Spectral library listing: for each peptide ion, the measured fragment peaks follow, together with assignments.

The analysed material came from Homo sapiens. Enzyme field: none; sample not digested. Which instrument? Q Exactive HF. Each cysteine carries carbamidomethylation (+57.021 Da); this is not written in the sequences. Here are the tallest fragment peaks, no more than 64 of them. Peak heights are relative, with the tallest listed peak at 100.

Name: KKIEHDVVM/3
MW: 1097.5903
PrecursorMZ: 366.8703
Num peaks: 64
83.659 5
83.672 13
83.680 5
84.081 26 immonium K-NH3
86.097 12 immonium L/I
87.045 7
89.060 9
99.045 4
102.056 4 immonium E
104.053 34 immonium M
105.166 2
110.072 6 immonium H
111.045 4
120.081 4
129.055 2
129.103 21 b2(2+)
130.710 6
130.725 8
130.750 8
133.032 26
133.086 9
136.076 14
150.059 67 y1
151.097 2
155.071 5
173.081 2
187.108 3
210.407 2
210.425 3
227.103 4
249.064 4
253.093 3 int(HD)
256.134 5
340.217 3
345.718 3
361.220 4
382.204 2
389.751 2
390.199 17
394.721 3
452.768 4
495.217 3
522.934 2
594.289 5
623.316 4
722.384 6
733.368 10
733.379 17
751.412 71 b6
791.102 2
805.458 28
812.202 2
821.451 4
822.484 50 a7
833.453 35 b7-NH3
835.449 3
850.482 100 b7
863.477 5
921.552 19 a8
932.522 7 b8-NH3
934.512 10
949.547 19 b8
1033.568 23
1050.596 3
Assignment confidence: near certain

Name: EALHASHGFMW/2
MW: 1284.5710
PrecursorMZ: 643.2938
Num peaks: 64
89.060 9
104.053 18 immonium M
110.072 23 immonium H
120.081 39 immonium F
129.103 24
130.732 6
130.755 23
130.769 10
132.102 6
133.086 14
136.076 29
159.092 17 immonium W
165.055 7
166.087 7
182.082 18
185.165 17
188.071 33
199.181 6
201.087 8 b2
201.124 10
205.098 38 y1
213.160 34
227.176 10
229.119 13
233.165 11
245.186 13
284.197 9
286.140 7
300.156 22
316.188 9
333.108 6
336.138 24 y2
342.203 7
342.239 9
371.229 13
399.224 82
413.239 23
433.157 7
451.230 6 b4
458.292 16
476.302 52
484.313 27
512.308 30
514.280 7
521.312 7
523.036 6
607.346 9
615.329 6
625.303 6
625.353 67
634.287 8 precursor-H2O(2+)
746.359 6 b7
785.369 46 b8-H2O
803.379 64 b8
813.800 6
835.354 8 y7
904.443 46
922.451 74 a9
932.440 35 b9-H2O
950.450 100 b9
972.414 10 y8
1081.481 11 b10
1101.506 9
1322.240 6
Assignment confidence: near certain

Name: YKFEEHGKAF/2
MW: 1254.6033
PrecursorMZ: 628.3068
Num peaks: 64
110.072 7 immonium H
120.081 9 immonium F
129.103 91
130.758 7
130.772 7
130.782 21
130.795 12
136.076 40 immonium Y
141.103 4
155.082 7
165.055 5
166.087 7 y1
182.082 13
212.104 4
237.124 7 y2
243.134 4
247.144 6
248.034 12
249.161 5
284.124 20
292.061 6
292.166 17 b2
302.135 22
306.040 4
336.087 6
343.198 11
371.241 9
397.207 5
415.219 70
422.240 6 y4
428.719 4
439.234 7 b3
523.126 5
536.768 5 b9-H2O(2+)
540.150 6
545.775 10 b9(2+)
559.298 6 y5
585.185 5
586.308 5
600.244 5
610.358 9
611.333 4
624.117 5
672.344 4
683.348 4
728.336 16
740.367 10
781.363 16
799.374 18 y7-H2O
817.380 6 y7
826.381 5
834.379 9 b6
866.502 4
869.411 7
940.450 8
964.455 61 y8
972.431 12
980.444 10
1019.493 33 b8
1087.937 4
1108.542 8
1237.594 14
1255.247 29
1255.626 100
Assignment confidence: near certain

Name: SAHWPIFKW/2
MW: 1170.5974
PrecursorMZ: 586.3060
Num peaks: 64
83.677 6
83.687 5
83.693 6
84.081 23 immonium K-NH3
86.097 90 immonium L/I
102.055 6
110.072 27 immonium H
118.087 6
120.081 60 immonium F
129.103 82
130.065 11
130.762 11
130.772 5
132.102 10
136.076 28
159.092 34 immonium W
166.086 7
167.082 8
173.129 6
182.081 7
183.149 6
184.073 8
188.071 51
199.181 36
201.124 15
205.097 22 y1
207.099 6
211.145 8
227.176 100
229.118 38
233.165 7
247.129 15
276.171 29
295.238 5
296.135 59 b3
296.151 6
324.146 16
333.193 18 y2
340.259 13
342.203 14
358.214 7 int(PIF)
360.213 21
419.298 5
454.220 16 a4
455.286 17
480.261 9 y3
482.215 37 b4
486.308 13 int(PIFK)
555.242 17
558.359 18
579.268 9 b5
672.385 7
690.398 36 y5
692.352 21 b6
764.377 8
769.410 5
811.423 9 a7
824.432 34
839.420 22 b7
876.474 19 y6
913.477 6
916.512 6
1013.534 12 y7
1171.610 27 precursor
Assignment confidence: near certain

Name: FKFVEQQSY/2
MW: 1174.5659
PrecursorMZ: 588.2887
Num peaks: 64
83.686 23
84.045 17 immonium E-H2O
84.082 26 immonium K-NH3
86.097 52
89.060 9
101.072 19 immonium Q
102.056 9 immonium E
104.053 9
110.072 12
120.081 60 immonium F
129.103 100
130.743 8
130.756 31
130.770 9
133.087 8
136.076 90 immonium Y
165.055 30
166.087 46
169.134 34
173.129 9
182.082 85 y1
187.108 28
188.072 14
197.129 75
201.088 12
201.124 9
209.093 9
213.161 12
223.109 11
227.176 8
229.118 24
240.098 19
247.144 8
251.104 9 y2-H2O
257.125 14
260.107 16
263.140 78
269.113 51 y2
276.171 25 b2
326.171 79
328.224 45
342.204 16
358.162 9
368.158 10
374.171 20
375.241 11 int(KFV)
379.163 14 y3-H2O
392.184 10
397.174 8 y3
403.234 19
423.241 11 b3
457.747 22
489.281 17
507.222 12 y4-H2O
522.308 20 b4
651.351 9 b5
657.446 58
779.410 8 b6
858.393 11
898.439 12
907.465 9 b7
914.489 13
971.480 17
1175.599 68
Assignment confidence: near certain